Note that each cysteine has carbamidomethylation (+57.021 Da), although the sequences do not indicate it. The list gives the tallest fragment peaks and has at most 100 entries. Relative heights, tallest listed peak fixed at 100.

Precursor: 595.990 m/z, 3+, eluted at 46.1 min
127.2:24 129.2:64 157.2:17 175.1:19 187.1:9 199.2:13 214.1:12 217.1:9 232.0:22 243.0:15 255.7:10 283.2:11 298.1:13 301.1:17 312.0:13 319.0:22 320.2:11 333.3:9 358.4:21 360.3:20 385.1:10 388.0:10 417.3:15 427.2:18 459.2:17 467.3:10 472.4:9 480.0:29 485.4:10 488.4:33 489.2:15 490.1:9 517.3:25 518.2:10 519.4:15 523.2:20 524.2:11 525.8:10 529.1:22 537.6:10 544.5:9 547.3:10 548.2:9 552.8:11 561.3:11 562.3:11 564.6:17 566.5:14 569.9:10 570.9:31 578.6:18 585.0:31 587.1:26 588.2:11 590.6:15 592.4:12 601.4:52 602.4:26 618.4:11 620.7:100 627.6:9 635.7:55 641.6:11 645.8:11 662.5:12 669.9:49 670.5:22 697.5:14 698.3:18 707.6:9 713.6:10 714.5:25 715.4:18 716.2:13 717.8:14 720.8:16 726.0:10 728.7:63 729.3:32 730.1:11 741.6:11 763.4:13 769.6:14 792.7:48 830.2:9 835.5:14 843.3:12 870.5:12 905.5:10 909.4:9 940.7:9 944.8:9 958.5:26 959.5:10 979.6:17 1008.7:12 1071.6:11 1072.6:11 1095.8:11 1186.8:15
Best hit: AMKGEPTIDELIANRK (prob. 99%)
Elemental formula: C76H132N22O25S
Matched intensity: 31%
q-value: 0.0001
Species: Methylorubrum extorquens
Fragment annotation:
129.2: y1-H2O
728.7: y13²⁺
635.7: y11²⁺
601.4: y5
792.7: y14²⁺
488.4: y4
480.0: y8²⁺
602.4: y5 M+1
958.5: y8
587.1: y10²⁺
517.3: b5
714.5: y6
698.3: b7-NH3
417.3: y3
697.5: y6-NH3 or b7-H2O
1072.6: b10
959.5: y8 M+1
518.2: b5 M+1
472.4: b9²⁺

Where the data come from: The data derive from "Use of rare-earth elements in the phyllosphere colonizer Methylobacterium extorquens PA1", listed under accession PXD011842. Sample organism: Methylorubrum extorquens PA1. Recorded for this sample: strain: PA1; material: bacterial cells; setting: in planta (Arabidopsis thaliana phyllosphere). Proteins were subjected to digestion with trypsin. Precursors were fragmented using HCD; instrument: Orbitrap Fusion. Fragment m/z values are accurate only to about 0.5.